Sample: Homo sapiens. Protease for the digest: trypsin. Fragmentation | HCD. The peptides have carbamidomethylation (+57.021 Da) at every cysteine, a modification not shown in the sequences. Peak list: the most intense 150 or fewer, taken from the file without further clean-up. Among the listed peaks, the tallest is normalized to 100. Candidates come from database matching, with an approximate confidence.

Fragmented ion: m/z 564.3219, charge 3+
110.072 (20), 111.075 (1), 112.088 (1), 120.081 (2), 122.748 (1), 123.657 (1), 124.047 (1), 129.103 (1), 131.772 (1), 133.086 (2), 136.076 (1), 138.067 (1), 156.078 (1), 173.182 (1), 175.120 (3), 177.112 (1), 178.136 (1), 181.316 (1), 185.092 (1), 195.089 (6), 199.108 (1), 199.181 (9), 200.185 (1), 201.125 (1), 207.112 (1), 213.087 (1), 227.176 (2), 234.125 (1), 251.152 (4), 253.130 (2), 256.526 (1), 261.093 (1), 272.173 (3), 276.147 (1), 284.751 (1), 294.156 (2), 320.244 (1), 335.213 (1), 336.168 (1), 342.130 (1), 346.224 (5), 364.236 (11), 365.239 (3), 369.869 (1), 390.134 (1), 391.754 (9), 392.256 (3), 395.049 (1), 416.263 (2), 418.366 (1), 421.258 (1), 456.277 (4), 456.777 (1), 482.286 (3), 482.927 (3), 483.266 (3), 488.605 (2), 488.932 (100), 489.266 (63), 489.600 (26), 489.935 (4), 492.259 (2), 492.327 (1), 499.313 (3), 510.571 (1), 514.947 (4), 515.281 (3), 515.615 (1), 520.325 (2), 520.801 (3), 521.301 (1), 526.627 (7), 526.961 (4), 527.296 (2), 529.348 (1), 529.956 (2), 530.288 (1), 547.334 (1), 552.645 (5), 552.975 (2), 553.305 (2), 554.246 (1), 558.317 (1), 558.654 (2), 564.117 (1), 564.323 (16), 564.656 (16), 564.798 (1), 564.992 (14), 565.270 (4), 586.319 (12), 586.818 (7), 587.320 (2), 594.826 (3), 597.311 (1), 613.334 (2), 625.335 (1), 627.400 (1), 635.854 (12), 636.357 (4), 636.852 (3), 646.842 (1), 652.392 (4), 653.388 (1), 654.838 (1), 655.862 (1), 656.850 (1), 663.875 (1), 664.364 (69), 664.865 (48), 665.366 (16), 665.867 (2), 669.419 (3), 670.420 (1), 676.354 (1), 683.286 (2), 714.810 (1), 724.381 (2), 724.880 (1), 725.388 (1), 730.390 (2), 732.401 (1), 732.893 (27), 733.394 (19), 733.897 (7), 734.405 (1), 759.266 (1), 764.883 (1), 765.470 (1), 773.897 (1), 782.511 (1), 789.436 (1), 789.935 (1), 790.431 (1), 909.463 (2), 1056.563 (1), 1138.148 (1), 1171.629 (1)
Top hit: LLHGVMEQ[+0.9840]LGIARPR
ID confidence: 99%
Not ruled out: none found
Mods: deamidation on Q8
Elemental formula: C74H127N23O20S
Mass error: +5.3 ppm
Backbone bonds with an ion: 12 of 14
Observed mass: 1689.944 Da
Order not shown by the fragments: G10-I11, A12-R13
Explained peaks: 488.932 is y13^3+, 664.364 is y12^2+, 489.266 is y13^3+ isotope, 664.865 is y12^2+ isotope, 732.893 is y13^2+, 489.600 is y13^3+ 2nd isotope, 110.072 is immonium H, 733.394 is y13^2+ isotope, 665.366 is y12^2+ 2nd isotope, 564.323 is parent^3+, 564.656 is parent^3+ isotope, 564.992 is parent^3+ 2nd isotope, 586.319 is y10^2+, 635.854 is y11^2+, 364.236 is b3, 199.181 is a2, 391.754 is y7^2+, 586.818 is y10^2+ isotope, 733.897 is y13^2+ 2nd isotope, 526.627 is y14^3+, 195.089 is HG internal, 346.224 is b3-18, 652.392 is y6-17, 636.357 is y11^2+ isotope, 526.961 is y14^3+ isotope, 489.935 is y13^3+ 3rd isotope, 456.277 is y8^2+, 251.152 is LH internal, 175.120 is y1, 669.419 is y6, 272.173 is y2, 482.286 is y4-17, 392.256 is y7^2+ isotope, 365.239 is b3 isotope, 499.313 is y4, 520.801 is y9^2+, 665.867 is y12^2+ 3rd isotope, 294.156 is HGV internal, 587.320 is y10^2+ 2nd isotope, 527.296 is y14^3+ 2nd isotope, 520.325 is b5, 724.381 is y13-17^2+, 227.176 is b2, 456.777 is y8^2+ isotope, 421.258 is b4, 261.093 is ME internal, 765.470 is y7-17, 789.935 is y14^2+ isotope, 390.134 is MEQ[+0.9840] internal, 670.420 is y6 isotope, 335.213 is y6^2+, 111.075 is immonium H isotope, 558.317 is parent-18^3+, 724.880 is y13-17^2+ isotope, 1171.629 is y10, 789.436 is y14^2+, 200.185 is a2 isotope, 790.431 is y14^2+ 2nd isotope, 521.301 is y9^2+ isotope, 725.388 is y13-17^2+ 2nd isotope, 112.088 is immonium R-17